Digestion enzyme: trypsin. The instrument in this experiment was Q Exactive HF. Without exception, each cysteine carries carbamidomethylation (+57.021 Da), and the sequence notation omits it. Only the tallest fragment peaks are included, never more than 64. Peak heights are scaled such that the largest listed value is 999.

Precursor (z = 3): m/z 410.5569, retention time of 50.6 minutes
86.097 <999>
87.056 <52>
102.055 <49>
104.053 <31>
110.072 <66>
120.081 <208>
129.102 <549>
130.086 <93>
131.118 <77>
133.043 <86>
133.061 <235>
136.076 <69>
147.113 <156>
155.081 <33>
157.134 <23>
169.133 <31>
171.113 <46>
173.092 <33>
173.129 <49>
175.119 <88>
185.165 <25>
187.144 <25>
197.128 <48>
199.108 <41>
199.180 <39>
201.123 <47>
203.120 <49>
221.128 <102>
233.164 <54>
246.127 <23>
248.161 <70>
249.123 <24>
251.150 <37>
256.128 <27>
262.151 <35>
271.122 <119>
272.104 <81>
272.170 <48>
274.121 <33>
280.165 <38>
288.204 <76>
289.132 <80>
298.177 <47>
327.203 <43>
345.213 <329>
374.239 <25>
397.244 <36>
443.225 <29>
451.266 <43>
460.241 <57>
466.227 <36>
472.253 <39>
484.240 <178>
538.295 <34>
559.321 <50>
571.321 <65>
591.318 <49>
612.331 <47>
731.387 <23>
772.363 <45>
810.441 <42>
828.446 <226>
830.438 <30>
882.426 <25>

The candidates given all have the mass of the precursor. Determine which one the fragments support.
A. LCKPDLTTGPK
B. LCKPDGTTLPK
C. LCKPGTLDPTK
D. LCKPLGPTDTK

Answer: C
Count of matched b and y ions: 4 for A, 5 for B, 8 for C and 5 for D.

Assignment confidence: almost certain
Annotated peaks:
imm(L/I) 86.10
y1-H2O 129.10
y1-NH3 130.09
imm(C(cam)) 133.04
y1 147.11
a2 246.13
y2 248.16
internal-PGT 256.13
b2 274.12
y3-H2O 327.20
y3 345.21
b8^2+ 443.23
y4 460.24
internal-PGTLD 484.24
y7 731.39
y8-H2O 810.44
y8 828.45